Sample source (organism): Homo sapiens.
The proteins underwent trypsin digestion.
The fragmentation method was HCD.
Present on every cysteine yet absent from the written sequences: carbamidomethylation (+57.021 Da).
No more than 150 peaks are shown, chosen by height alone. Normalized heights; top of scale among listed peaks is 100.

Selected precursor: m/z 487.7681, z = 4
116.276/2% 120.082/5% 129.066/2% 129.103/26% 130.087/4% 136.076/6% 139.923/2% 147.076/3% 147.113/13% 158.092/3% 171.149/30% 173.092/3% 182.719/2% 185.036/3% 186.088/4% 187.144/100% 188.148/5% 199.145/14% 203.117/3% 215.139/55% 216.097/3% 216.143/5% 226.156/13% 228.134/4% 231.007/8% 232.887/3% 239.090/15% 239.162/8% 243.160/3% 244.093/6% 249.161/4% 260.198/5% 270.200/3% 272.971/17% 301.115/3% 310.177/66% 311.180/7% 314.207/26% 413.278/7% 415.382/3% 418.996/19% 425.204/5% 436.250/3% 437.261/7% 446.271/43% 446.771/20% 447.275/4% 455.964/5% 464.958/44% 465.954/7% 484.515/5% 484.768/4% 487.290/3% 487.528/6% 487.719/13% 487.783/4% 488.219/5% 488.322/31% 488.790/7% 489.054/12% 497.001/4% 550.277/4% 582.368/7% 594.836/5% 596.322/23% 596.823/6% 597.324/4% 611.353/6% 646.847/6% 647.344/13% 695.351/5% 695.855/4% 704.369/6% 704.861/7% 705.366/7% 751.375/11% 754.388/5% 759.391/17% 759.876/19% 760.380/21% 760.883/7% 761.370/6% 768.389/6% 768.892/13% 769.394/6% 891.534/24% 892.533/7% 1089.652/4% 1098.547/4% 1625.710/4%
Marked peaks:
| m/z | ion |
|---|---|
| 129.103 | y1-H2O |
| 130.087 | y1-NH3 |
| 136.076 | imm Y |
| 147.076 | y2-NH3++ |
| 147.113 | y1 |
| 158.092 | internal NA-CO |
| 171.149 | internal VV-CO |
| 186.088 | internal NA |
| 187.144 | a2 |
| 188.148 | a2 iso1 |
| 199.145 | internal VV |
| 215.139 | b2 |
| 216.097 | internal TN |
| 216.143 | b2 iso1 |
| 226.156 | internal PK |
| 228.134 | internal VQ |
| 244.093 | internal QD |
| 301.115 | internal NAD |
| 310.177 | y2 |
| 311.180 | y2 iso1 |
| 314.207 | b3 |
| 413.278 | b4 |
| 425.204 | y3 |
| 437.261 | y7-H2O++ |
| 446.271 | y7++ |
| 446.771 | y7++ iso1 |
| 447.275 | y7++ iso2 |
| 596.322 | y10++ |
| 596.823 | y10++ iso1 |
| 597.324 | y10++ iso2 |
| 646.847 | y11++ |
| 695.351 | y12-H2O++ |
| 695.855 | y12-H2O++ iso1 |
| 704.369 | y12++ |
| 759.391 | y13-H2O++ |
| 759.876 | y13-NH3++ |
| 760.380 | y13-NH3++ iso1 |
| 760.883 | y13-NH3++ iso2 |
| 768.389 | y13++ |
| 891.534 | y7 |
| 892.533 | y7 iso1 |
Candidates, best first:
1. TLVVQDTNADPKIKDYK [near certain]
Calculated mass: 1947.0313 Da
Bond coverage: 10 of 16
From protein: Cyclin-dependent kinase-like 2 (CDKL2, Q92772)
Protein positions: 336-352
Species: Homo sapiens
Residues the ladder does not order: T1-L2, N8-D10, P11-K14